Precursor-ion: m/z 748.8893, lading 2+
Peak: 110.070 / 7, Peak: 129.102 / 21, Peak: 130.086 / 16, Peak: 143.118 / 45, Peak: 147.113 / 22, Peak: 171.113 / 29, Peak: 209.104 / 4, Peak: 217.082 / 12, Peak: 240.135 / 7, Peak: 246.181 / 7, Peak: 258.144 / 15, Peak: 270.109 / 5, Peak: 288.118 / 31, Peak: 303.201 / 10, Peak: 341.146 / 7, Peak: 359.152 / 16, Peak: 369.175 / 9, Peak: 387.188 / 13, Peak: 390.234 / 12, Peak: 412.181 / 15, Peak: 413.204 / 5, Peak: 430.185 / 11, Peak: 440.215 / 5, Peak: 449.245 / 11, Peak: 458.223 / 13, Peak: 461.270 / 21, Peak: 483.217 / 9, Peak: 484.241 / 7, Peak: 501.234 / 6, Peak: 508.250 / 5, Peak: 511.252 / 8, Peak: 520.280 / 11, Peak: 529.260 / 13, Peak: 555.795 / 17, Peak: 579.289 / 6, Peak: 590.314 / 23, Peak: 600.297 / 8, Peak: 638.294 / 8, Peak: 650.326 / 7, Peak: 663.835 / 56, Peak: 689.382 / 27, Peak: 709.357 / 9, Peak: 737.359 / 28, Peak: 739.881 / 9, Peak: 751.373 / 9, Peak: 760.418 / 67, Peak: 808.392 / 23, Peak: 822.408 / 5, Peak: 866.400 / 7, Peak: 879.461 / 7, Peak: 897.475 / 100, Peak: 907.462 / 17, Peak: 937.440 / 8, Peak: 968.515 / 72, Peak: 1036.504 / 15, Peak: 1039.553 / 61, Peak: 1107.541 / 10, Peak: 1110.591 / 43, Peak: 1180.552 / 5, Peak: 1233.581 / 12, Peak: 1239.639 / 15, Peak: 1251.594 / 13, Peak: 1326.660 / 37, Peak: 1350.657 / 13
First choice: AVSEAAAHAVEASGVK - almost certain
Formula: C63H105N19O23 | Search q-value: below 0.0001 | Taxon: Sordaria macrospora | Order taken from the database: A1-V2
Fragment annotation: y1 at 147.113 | y2 at 246.181 | y3 at 303.201 | y4 at 390.234 | y5 at 461.270 | y6 at 590.314 | y7 at 689.382 | y8 at 760.418 | y9 at 897.475 | y9(2+) at 449.245 | y10 at 968.515 | y11 at 1039.553 | y11(2+) at 520.280 | y12 at 1110.591 | y12(2+) at 555.795 | y13 at 1239.639 | y14 at 1326.660 | y14(2+) at 663.835 | b2 at 171.113 | b3 at 258.144 | b4 at 387.188 | b5 at 458.223 | b6 at 529.260 | b7 at 600.297 | b8 at 737.359 | b9 at 808.392 | b10 at 907.462 | b11 at 1036.504 | b12 at 1107.541 | b14 at 1251.594 | b15 at 1350.657 | y1-H2O at 129.102 | y1-NH3 at 130.086 | y9-H2O at 879.461 | b3-H2O at 240.135 | b5-H2O at 440.215 | b6-H2O at 511.252 | b14-H2O at 1233.581 | a2 at 143.118 | a8 at 709.357 | parent-H2O(2+) at 739.881 | internal AH at 209.104 | internal SE at 217.082 | internal SEA-H2O at 270.109 | internal SEA at 288.118 | immonium H at 110.070

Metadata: Species of origin: Sordaria macrospora. Recorded for this sample: strain: R19027 (wild type); genotype: wild type; genome: PRJNA391581; material: mycelium; time: 7 days; medium: BMM liquid medium; method: trypsin digestion, pH 8. The peptides come from proteins digested with trypsin.